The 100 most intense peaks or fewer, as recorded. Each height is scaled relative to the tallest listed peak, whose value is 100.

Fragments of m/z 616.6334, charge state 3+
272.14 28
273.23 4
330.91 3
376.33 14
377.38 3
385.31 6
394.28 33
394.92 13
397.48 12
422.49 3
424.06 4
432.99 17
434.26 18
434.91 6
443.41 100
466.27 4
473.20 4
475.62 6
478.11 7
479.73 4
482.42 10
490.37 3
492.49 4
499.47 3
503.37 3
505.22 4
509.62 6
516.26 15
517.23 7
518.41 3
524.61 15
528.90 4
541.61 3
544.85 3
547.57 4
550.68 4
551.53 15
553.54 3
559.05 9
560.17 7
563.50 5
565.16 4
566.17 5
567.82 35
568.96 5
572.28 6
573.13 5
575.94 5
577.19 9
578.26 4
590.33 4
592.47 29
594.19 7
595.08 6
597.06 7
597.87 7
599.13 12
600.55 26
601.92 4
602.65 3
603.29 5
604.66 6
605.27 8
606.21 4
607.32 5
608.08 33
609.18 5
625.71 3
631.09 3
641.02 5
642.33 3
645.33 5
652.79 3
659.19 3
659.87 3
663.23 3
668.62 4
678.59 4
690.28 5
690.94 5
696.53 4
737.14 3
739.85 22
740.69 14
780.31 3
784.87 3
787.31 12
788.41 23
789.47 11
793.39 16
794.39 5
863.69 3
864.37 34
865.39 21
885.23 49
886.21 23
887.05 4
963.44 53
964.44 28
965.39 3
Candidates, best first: {"[TMT6plex]-TFSLDAVPPDHS[Phospho]PR": "99%"}
Modifications: a TMT 6/10/11-plex tag on the N-terminus and phosphorylation on S12; Chemical formula: C76[13C]4H124N20[15N]O27P; Monoisotopic mass: 1846.8818 Da; Error: -1.8 ppm; Share of listed intensity explained: 46%; Bonds covered: 4 of 13; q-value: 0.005; Source protein: Rhotekin (RTKN, Q9BST9); Position in protein: 518-531; Taxon: Homo sapiens; Stretches of unproven order: T1-D5, P8-S12, P13-R14
Ions assigned:
ion	m/z
y2	272.14
y7	885.23
y7²⁺	443.41
b5	793.39
b6	864.37
b7	963.44
b7²⁺	482.42
y6-H3PO4	690.28
y7-H3PO4	787.31
y7-H3PO4²⁺	394.28
y7-H2O²⁺	434.26
b12-H3PO4²⁺	739.85
b13-H3PO4²⁺ or y6	788.41
b5 M+1	794.39
b6 M+1	865.39
y7 M+1	886.21
b7 M+1	964.44

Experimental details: Sample organism: Homo sapiens. Cleavage enzyme: trypsin. Instrument: Orbitrap Fusion Lumos; fragmentation: CID. Fragment m/z values are accurate only to about 0.5.